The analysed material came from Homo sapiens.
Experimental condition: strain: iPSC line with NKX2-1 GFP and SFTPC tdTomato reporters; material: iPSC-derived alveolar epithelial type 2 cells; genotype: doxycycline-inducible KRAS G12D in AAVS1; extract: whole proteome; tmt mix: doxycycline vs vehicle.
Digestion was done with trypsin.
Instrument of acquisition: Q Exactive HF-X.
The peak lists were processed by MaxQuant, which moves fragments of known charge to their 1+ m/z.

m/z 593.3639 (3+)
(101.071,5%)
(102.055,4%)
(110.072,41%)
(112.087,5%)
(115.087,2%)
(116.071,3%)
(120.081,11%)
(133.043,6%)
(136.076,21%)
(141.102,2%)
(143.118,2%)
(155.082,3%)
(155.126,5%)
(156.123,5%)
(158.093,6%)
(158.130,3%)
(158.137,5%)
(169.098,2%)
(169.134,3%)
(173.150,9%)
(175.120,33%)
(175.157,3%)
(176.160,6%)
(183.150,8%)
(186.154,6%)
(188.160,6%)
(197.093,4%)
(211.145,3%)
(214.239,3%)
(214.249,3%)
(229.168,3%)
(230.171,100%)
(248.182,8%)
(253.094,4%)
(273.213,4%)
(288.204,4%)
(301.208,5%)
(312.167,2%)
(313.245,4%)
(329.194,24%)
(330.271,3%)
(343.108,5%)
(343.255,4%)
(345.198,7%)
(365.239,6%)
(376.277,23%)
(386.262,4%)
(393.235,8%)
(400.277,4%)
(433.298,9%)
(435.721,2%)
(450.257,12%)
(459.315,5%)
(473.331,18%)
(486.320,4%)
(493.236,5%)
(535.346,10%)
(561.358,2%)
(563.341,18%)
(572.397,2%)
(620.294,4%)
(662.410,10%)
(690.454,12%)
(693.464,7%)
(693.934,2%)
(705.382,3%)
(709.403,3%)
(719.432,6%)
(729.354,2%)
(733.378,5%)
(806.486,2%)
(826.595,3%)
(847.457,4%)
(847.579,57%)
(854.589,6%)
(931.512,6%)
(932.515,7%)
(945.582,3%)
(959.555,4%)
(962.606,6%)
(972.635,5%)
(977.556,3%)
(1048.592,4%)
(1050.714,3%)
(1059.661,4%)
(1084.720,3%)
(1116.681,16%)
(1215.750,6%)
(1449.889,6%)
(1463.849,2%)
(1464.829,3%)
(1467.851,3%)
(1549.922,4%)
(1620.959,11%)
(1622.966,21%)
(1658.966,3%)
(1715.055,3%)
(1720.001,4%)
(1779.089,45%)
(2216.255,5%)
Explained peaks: 376.28 (y1), 433.30 (y2), 847.58 (y4), 962.61 (y5), 1059.66 (y6), 1116.68 (y7), 1215.75 (y8), 393.24 (b1), 450.26 (b2), 563.34 (b3), 662.41 (b4), 719.43 (b5), 931.51 (b7), 945.58 (y5-NH3), 365.24 (a1), 535.35 (a3), 136.08 (imm Y), 230.17 (tag ion)
ID: [+229.1629]-YGLVGPN[+0.9840]GK[+229.1629]GK[+229.1629] (prob. 0.99)
Modified residues: a TMT 6/10/11-plex tag on the N-terminus, deamidation on N7, a TMT 6/10/11-plex tag on K9 and a TMT 6/10/11-plex tag on K11 | Molecular formula: C73[13C]12H139N16[15N]3O21 | Monoisotopic mass: 1777.0707 Da | Error: -0.4 ppm | Bond coverage: 9 of 10 | From protein: ATP-binding cassette sub-family F member 1 (ABCF1, Q8NE71) | Position in protein: 332-342 | Order not shown by the fragments: G8-K9